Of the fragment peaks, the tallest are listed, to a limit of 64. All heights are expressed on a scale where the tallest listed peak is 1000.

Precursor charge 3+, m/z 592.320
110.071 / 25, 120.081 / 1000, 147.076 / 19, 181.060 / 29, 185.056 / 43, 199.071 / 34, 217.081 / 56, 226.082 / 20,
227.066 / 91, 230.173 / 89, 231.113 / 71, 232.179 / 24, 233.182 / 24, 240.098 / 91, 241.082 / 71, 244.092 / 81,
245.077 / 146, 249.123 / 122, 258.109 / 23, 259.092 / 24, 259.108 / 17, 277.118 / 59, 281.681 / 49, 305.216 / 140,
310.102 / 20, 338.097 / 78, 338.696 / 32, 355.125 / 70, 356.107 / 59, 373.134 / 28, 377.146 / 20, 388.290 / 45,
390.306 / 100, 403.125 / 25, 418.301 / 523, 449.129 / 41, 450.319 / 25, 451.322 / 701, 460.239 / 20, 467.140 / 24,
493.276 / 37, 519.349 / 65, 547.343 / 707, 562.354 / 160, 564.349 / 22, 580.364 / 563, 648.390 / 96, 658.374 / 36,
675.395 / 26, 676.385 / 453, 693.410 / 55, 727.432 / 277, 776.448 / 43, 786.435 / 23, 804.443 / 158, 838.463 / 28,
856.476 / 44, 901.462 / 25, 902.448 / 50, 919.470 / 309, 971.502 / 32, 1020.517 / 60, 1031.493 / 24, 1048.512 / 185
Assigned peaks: {"451.322": "y1", "580.364": "y2", "727.432": "y3", "856.476": "y4", "971.502": "y5", "418.301": "b1", "547.343": "b2", "676.385": "b3", "804.443": "b4", "919.470": "b5", "1048.512": "b6", "562.354": "y2-H2O", "281.681": "y2-H2O++", "838.463": "y4-H2O", "658.374": "b3-H2O", "786.435": "b4-H2O", "901.462": "b5-H2O", "902.448": "b5-NH3", "1031.493": "b6-NH3", "390.306": "a1", "519.349": "a2", "648.390": "a3", "776.448": "a4", "1020.517": "a6", "217.081": "internal DE-CO", "227.066": "internal DE-H2O", "240.098": "internal EQ-H2O", "241.082": "internal EE-H2O", "244.092": "internal QD", "245.077": "internal DE", "249.123": "internal EF-CO", "258.109": "internal EQ", "259.092": "internal EE", "259.108": "internal EF-H2O", "277.118": "internal EF", "355.125": "internal EQD-H2O", "373.134": "internal EQD", "120.081": "immonium F", "305.216": "cleaved tag"}
Sequence: [TMTpro]-LEEQDEFEK[TMTpro]
Confidence in the match: 99%
Could also be: none
Chemical formula: C66[13C]14H125N13[15N]4O27
Theoretical neutral mass: 1773.9282 Da
Protein match: Phosphatidylinositol-3-phosphatase SAC1 (SACM1L, Q9NTJ5)
Position in protein: 424-432
Taxon: Homo sapiens
Order not shown by the fragments: none

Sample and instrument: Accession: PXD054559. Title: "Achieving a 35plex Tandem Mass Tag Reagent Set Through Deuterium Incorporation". Species sampled: Homo sapiens. The study extends TMTpro isobaric tagging to a 35-plex set by adding deuterium-containing reporter variants, normalising non-deuterated and deuterated channels as separate sub-plexes joined by a bridge channel. The approach was applied to compare protein expression between human cell lines and to a cysteine chemoproteomics experiment for compounds binding Pin1 cysteine-113. The sample: material: cells. The protease here was trypsin. Fragmentation method: HCD.